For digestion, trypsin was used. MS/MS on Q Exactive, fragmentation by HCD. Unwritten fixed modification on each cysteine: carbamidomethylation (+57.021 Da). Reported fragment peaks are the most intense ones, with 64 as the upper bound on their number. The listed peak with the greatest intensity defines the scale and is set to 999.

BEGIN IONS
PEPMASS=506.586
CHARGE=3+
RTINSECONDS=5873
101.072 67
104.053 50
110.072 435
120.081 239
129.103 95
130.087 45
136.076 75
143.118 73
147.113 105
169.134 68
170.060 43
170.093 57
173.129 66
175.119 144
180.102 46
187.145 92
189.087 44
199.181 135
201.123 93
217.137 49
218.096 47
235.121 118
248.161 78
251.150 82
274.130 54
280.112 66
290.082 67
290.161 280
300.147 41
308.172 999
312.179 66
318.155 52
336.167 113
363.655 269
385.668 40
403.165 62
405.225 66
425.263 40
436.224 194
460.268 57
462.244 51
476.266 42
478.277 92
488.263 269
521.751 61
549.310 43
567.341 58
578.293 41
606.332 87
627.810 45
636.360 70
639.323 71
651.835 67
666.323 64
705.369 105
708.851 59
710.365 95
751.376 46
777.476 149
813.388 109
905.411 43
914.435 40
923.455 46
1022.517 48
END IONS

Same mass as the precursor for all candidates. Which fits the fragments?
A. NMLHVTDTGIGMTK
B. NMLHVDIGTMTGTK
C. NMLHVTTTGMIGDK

The peptide is NMLHVTDTGIGMTK (A). b and y ions that find a matching peak: 7 for A, 4 for B and 3 for C.

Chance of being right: 99%
Identified fragments: y1 +K at 147.113, y2 +T at 248.161, y4 +GM at 436.224, y5 +I at 549.310, y6 +G at 606.332, y9 +TDT at 923.455, y10 +V at 1022.517, y1-H2O at 129.103, y1-NH3 at 130.087, a2 at 218.096, imm M at 104.053, imm H at 110.072